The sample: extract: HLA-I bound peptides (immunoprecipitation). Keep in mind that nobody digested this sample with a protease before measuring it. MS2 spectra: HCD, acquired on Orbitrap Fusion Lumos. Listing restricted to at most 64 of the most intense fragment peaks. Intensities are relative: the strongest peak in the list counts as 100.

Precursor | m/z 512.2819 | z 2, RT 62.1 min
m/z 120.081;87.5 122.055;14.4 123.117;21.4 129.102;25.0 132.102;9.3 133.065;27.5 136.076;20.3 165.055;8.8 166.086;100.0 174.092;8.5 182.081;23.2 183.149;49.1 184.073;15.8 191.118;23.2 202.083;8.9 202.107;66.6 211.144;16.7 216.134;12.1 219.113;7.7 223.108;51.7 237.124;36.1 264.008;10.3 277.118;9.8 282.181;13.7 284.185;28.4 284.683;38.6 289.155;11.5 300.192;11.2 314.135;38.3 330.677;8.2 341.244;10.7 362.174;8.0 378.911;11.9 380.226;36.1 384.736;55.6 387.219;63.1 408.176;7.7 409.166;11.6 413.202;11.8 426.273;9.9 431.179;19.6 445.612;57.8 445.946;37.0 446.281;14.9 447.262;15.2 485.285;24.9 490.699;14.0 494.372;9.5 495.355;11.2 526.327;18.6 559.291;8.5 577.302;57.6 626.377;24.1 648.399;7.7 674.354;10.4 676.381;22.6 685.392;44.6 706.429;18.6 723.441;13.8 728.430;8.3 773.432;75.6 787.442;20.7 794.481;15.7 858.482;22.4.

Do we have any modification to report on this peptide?
Yes. To be listed: oxidation on M5.

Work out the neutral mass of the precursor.
From (m/z − 1.00728) × 2 we get 1022.549 Da.

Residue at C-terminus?
F, that is, phenylalanine.

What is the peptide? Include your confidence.
SKITM[+15.9949]PIAF [secure, 99%]

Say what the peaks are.
166.09 [y1], 237.12 [y2], 447.26 [y4], 216.13 [b2], 577.30 [b5], 289.16 [b5++], 674.35 [b6], 787.44 [b7], 858.48 [b8], 219.11 [y2-H2O], 559.29 [b5-H2O], 723.44 [b7-CH4SO], 794.48 [b8-CH4SO], 282.18 [int PIA], 362.17 [int ITM[+15.9949]], 120.08 [imm. F]

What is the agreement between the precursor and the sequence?
m/z calculated: 512.2808. Resulting error: +2.1 ppm.